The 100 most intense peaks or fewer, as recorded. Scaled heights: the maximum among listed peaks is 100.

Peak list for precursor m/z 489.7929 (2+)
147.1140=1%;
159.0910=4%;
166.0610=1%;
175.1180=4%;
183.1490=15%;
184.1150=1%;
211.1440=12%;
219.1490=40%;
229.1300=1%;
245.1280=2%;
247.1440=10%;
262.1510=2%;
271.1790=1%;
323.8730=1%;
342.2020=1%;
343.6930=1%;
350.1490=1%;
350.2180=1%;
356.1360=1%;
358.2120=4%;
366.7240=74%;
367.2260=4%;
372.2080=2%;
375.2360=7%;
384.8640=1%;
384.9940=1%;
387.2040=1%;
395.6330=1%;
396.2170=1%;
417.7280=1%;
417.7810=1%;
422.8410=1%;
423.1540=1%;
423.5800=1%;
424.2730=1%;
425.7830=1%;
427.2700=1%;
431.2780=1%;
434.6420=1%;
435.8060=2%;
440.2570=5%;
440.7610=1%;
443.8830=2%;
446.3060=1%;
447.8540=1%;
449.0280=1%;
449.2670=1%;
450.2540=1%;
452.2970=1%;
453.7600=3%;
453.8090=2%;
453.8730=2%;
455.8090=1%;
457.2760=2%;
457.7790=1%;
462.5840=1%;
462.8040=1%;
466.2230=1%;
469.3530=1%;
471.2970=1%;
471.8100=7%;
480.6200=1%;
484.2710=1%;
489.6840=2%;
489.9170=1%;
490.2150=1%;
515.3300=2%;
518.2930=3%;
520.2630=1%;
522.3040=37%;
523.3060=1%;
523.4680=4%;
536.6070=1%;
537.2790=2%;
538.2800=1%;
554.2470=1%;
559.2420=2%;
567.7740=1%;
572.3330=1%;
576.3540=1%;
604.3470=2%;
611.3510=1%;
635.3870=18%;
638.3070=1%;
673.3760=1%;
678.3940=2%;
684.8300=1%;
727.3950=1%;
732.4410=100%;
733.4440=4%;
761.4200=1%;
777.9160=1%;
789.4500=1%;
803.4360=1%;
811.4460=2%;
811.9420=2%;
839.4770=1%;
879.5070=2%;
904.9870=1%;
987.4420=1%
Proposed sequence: VFPLFLSR
Confidence: 99%
Molecular formula: C49H75N11O10; Precursor error: +1.4 ppm; Intensity explained: 76%; Backbone bonds with an ion: 7 of 7; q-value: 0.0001; From protein: Uncharacterized protein (TGME49_219710, S8FZD4); Location: 711-718; Neutral mass: 977.571 Da
Fragment ions:
  732.4410 y6
  366.7240 y6²⁺
  219.1490 a2
  522.3040 y4
  635.3870 y5
  183.1490 internal-PL-CO
  211.1440 internal-PL
  247.1440 b2
  375.2360 y3
  440.2570 y7²⁺
  175.1180 y1
  367.2260 y6²⁺ M+1
  733.4440 y6 M+1
  358.2120 y3-NH3
  879.5070 y7
  245.1280 y2-NH3
  262.1510 y2
  457.2760 b4
  604.3470 b5
  523.3060 y4 M+1
  471.2970 internal-PLFL
  576.3540 a5
  440.7610 y7²⁺ M+1
  229.1300 b2-H2O

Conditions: The analysed material came from Toxoplasma gondii ME49. Proximity-labelling proteomics in Toxoplasma gondii to map protein neighbourhoods of the inner conoid. CF5-TurboID samples were compared with cytosolic TurboID controls, and N- and C-terminal ICAT TurboID fusions were compared with matching controls, with two to three biological replicates each. Proteins were digested with trypsin.